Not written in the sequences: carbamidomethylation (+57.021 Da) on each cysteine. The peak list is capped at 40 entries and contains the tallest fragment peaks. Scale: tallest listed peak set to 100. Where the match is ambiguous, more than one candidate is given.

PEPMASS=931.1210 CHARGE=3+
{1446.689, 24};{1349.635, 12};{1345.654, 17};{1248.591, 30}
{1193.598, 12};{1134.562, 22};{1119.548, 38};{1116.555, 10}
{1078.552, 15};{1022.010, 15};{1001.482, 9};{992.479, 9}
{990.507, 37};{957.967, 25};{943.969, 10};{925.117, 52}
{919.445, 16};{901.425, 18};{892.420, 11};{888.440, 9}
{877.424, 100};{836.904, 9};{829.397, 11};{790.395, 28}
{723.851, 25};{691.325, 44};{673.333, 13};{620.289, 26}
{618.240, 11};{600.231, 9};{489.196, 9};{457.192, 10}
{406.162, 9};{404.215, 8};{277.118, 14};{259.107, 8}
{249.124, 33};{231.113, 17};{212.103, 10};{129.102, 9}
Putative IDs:
- EFETELKKEPNPTEEISVASEQEK	99%
Formula: C120H191N29O47 | Monoisotopic mass: 2790.3447 Da | Error: -1.3 ppm | Bonds covered: 16 of 23 | Precursor neutral mass: 2790.341 Da | Order taken from the database: E1-F2, T4-E5, K8-E9, P10-N11, S20-E21, Q22-K24
What each peak is: 129.102 [y1-H2O], 212.103 [internal-PN], 249.124 [a2], 259.107 [b2-H2O], 277.118 [b2], 404.215 [y3], 406.162 [b3], 457.192 [internal-PTEE], 489.196 [b4-H2O], 618.240 [b5-H2O], 620.289 [y5], 673.333 [b11²⁺], 691.325 [y6], 723.851 [y13²⁺], 790.395 [y7], 829.397 [y15²⁺], 836.904 [b14²⁺], 877.424 [b7], 892.420 [b15-H2O²⁺], 901.425 [b15²⁺], 925.117 [prec-H2O³⁺], 957.967 [b16²⁺], 990.507 [y9], 992.479 [b17-H2O²⁺], 1001.482 [b17²⁺], 1022.010 [y18²⁺], 1078.552 [y19²⁺], 1116.555 [b9-H2O], 1119.548 [y10], 1134.562 [b9], 1193.598 [y21²⁺], 1248.591 [y11], 1345.654 [b11], 1349.635 [y12], 1446.689 [y13]

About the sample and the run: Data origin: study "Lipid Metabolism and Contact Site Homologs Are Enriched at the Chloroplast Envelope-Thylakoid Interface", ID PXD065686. Sample origin: Lathyrus oleraceus. The sample: material: chloroplast membrane fraction; extract: sucrose gradient membrane fraction, in-gel tryptic digest. The protein sample was treated with trypsin for digestion. MS used: Orbitrap Eclipse.